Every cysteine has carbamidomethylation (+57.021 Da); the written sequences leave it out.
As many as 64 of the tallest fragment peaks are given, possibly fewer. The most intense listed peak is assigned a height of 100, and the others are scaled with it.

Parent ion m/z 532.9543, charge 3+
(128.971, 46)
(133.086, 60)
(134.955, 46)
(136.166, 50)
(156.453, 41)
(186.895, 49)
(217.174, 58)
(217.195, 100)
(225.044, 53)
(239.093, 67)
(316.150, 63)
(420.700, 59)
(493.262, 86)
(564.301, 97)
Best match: SDLISFLGSIATSGTK (prob. 0.60); else anything else (prob. 0.40)
Precursor neutral mass: 1595.841 Da
Assignments:
b3	316.150
y5	493.262
y6	564.301

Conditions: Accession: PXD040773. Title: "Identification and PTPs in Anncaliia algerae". Organism of origin: Anncaliia algerae. Conditions of this sample: material: purified polar tubes from germinated spores; extract: sequential extract: 2.5% SDS, then 2.5% SDS with 100 mM DTT. The proteins underwent trypsin digestion. Measured on Q Exactive HF (HCD).